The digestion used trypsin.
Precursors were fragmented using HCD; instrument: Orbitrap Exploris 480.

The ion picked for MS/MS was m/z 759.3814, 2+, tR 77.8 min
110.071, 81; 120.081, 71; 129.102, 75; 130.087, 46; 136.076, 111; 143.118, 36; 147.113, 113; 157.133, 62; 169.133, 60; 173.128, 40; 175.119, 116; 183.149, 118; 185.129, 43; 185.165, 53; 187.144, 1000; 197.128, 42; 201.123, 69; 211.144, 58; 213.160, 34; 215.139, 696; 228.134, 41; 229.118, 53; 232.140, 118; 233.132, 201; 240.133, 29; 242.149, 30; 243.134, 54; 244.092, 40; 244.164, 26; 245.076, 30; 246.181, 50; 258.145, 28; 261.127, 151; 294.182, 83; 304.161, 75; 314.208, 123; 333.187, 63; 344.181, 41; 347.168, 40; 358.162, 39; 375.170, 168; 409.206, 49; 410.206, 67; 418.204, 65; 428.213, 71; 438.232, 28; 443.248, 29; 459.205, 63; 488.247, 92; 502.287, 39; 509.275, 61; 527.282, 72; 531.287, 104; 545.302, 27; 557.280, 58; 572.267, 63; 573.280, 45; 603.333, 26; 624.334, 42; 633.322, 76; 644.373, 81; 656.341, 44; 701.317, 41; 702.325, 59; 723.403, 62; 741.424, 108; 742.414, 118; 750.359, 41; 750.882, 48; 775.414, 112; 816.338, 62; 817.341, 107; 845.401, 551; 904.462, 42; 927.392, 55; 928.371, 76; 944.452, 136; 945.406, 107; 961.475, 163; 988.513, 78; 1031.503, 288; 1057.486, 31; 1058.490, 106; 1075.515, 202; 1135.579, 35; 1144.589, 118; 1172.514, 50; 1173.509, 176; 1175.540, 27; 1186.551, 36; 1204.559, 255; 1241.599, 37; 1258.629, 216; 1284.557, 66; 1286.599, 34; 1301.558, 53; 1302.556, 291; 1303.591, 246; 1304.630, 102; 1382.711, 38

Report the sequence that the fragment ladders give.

For precursor m/z 759.3814 and charge 2+: neutral mass 1516.748 Da.

The y ions, taken from the C-terminus, build up from water plus a proton (19.018):
y1 175.119: +156.101 = R
y2 232.140: +57.021 = G
y3 347.168: +115.028 = D
y4 418.204: +71.036 = A
y5 531.287: +113.083 = L/I
y6 644.373: +113.086 = L/I
y7 775.414: +131.041 = M
y8 904.462: +129.048 = E
y9 961.475: +57.013 = G
y10 1075.515: +114.040 = N
y11 1204.559: +129.044 = E
How far from the last y ion to MH+? 313.20 = an open gap

Series: b; read from: N-terminus; start: a proton (1.007):
b2 215.139: +214.132 = a gap that may be L/I + T (this step gives no order)
b3 314.208: +99.069 = V
b4 443.248: +129.040 = E

Sequence with mass gaps: <gap 214.132>VENGEMLLADGR. I and L are not distinguished.

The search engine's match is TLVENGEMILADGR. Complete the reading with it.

214.132: TL, 214.132 by calculation
Its calculated mass is 1516.756 Da, and the precursor gives 1516.748.

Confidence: 90%
Fragment matches:
175.12 y1
187.14 a2
197.13 b2-18
215.14 b2
232.14 y2
244.09 ADG internal
314.21 b3
347.17 y3
418.20 y4
443.25 b4
531.29 y5
644.37 y6
775.41 y7
904.46 y8
944.45 y9-17
961.48 y9
1058.49 y10-17
1075.52 y10
1186.55 y11-18
1204.56 y11
1286.60 y12-17